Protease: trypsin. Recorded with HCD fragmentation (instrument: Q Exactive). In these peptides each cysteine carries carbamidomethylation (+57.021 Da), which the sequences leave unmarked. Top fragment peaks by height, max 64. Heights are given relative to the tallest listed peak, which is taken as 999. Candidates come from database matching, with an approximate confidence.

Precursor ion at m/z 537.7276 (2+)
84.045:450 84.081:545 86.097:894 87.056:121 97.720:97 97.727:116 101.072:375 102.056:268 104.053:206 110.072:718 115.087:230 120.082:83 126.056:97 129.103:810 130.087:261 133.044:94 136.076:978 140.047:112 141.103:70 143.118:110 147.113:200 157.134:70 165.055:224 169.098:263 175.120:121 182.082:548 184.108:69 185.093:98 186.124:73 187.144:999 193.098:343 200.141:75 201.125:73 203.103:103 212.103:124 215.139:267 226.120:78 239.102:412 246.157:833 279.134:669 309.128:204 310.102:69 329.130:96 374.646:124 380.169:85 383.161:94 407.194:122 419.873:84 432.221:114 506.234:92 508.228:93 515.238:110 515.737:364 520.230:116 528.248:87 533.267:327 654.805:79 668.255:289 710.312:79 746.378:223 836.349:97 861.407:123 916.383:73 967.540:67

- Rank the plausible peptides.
  1) GNHAQCPAGY | confident

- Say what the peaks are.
  84.045 is Q-NH3 immonium; 87.056 is N immonium; 101.072 is Q immonium; 110.072 is H immonium; 133.044 is C(cam) immonium; 136.076 is Y immonium; 182.082 is y1; 226.120 is internal PAG; 239.102 is y2; 309.128 is b3; 329.130 is internal CPA; 374.646 is b7-NH3^2; 380.169 is b4; 383.161 is b7^2; 407.194 is y4; 508.228 is b5; 668.255 is b6; 836.349 is b8

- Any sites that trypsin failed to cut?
  It has none.